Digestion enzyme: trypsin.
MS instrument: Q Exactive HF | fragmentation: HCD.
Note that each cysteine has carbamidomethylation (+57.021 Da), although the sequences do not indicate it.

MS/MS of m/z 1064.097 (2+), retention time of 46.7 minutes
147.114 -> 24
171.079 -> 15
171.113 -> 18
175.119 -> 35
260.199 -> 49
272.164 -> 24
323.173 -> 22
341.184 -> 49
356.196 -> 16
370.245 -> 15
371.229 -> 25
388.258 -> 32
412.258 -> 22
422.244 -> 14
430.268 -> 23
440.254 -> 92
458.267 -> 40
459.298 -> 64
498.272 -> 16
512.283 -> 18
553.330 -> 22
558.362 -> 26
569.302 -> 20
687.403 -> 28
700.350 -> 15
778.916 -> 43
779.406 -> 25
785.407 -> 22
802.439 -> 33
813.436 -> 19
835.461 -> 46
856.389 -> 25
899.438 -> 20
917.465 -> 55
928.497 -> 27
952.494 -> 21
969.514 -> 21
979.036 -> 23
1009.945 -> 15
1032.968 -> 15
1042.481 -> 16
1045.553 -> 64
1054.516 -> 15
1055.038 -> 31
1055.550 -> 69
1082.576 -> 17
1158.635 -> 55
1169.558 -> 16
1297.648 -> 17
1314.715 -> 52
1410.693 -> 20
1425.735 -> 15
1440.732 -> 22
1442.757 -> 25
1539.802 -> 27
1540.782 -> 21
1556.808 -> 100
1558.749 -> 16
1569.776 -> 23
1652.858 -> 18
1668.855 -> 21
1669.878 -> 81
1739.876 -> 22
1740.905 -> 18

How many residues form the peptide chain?
19 residues in total.

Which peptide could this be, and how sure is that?
GLTSVINQK(fo)LKDDEVAQLK
How sure: 0.90

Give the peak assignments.
m/z 1556.808: y13
m/z 440.254: b5-H2O
m/z 459.298: y4
m/z 1045.553: y9
m/z 917.465: y8
m/z 1158.635: y10
m/z 1314.715: y11
m/z 260.199: y2
m/z 341.184: b4-H2O
m/z 835.461: y14²⁺
m/z 778.916: y13²⁺
m/z 458.267: b5
m/z 802.439: y7
m/z 388.258: y3
m/z 687.403: y6
m/z 1539.802: y13-NH3
m/z 928.497: y16²⁺
m/z 558.362: y5
m/z 1442.757: y12
m/z 371.229: y3-NH3
m/z 272.164: b3
m/z 147.114: y1
m/z 979.036: y17²⁺
m/z 430.268: a5
m/z 553.330: b6-H2O
m/z 412.258: internal VAQL
m/z 785.407: b14²⁺
m/z 952.494: b9-NH3
m/z 1668.855: b15
m/z 899.438: y8-H2O
m/z 813.436: b8
m/z 1652.858: y14-NH3
m/z 171.113: b2
m/z 512.283: internal INQK(fo)
m/z 356.196: internal INQ
m/z 1425.735: y12-NH3
m/z 370.245: y3-H2O